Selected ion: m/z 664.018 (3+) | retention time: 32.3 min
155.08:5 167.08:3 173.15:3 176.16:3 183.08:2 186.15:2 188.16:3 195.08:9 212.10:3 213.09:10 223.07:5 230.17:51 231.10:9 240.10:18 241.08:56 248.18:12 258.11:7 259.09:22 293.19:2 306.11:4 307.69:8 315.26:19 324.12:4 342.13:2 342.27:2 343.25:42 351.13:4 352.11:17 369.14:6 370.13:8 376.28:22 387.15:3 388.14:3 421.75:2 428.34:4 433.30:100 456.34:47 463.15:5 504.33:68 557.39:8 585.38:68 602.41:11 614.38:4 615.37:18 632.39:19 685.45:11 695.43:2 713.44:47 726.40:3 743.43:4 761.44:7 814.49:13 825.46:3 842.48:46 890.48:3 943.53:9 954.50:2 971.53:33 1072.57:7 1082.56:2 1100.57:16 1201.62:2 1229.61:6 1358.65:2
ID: [TMT6plex]-ILEQEEEEEQAGK[TMT6plex], probability 99%
Modified residues: a TMT 6/10/11-plex tag on the N-terminus and a TMT 6/10/11-plex tag on K13; Monoisotopic mass: 1989.0308 Da; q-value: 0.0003; Neutral mass: 1989.032 Da; Order taken from the database: none
What each peak is:
155.08 5 ?
167.08 3 ?
173.15 3 ?
176.16 3 ?
183.08 2 ?
186.15 2 ?
188.16 3 ?
195.08 9 ?
212.10 3 ?
213.09 10 ?
223.07 5 ?
230.17 51 tag ion
231.10 9 int EE-CO
240.10 18 int EQ-H2O
241.08 56 int EE-H2O
248.18 12 ?
258.11 7 int EQ
259.09 22 int EE
293.19 2 ?
306.11 4 ?
307.69 8 ?
315.26 19 a1+
324.12 4 ?
342.13 2 ?
342.27 2 ?
343.25 42 b1+
351.13 4 ?
352.11 17 ?
369.14 6 int EQE-H2O
370.13 8 int EEE-H2O
376.28 22 y1+
387.15 3 int EQE
388.14 3 int EEE
421.75 2 ?
428.34 4 a2+
433.30 100 y2+
456.34 47 b2+
463.15 5 ?
504.33 68 y3+
557.39 8 a3+
585.38 68 b3+
602.41 11 ?
614.38 4 y4-H2O+
615.37 18 y4-NH3+
632.39 19 y4+
685.45 11 a4+
695.43 2 b4-H2O+
713.44 47 b4+
726.40 3 ?
743.43 4 y5-H2O+
761.44 7 y5+
814.49 13 a5+
825.46 3 b5-NH3+
842.48 46 b5+
890.48 3 y6+
943.53 9 a6+
954.50 2 b6-NH3+
971.53 33 b6+
1072.57 7 a7+
1082.56 2 b7-H2O+
1100.57 16 b7+
1201.62 2 a8+
1229.61 6 b8+
1358.65 2 b9+

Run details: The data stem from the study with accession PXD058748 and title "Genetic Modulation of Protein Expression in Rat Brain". The sample originates from Rattus norvegicus. Recorded for this sample: material: whole brain. Proteins were cut into peptides with trypsin. Instrument: Orbitrap Fusion (fragmentation by HCD).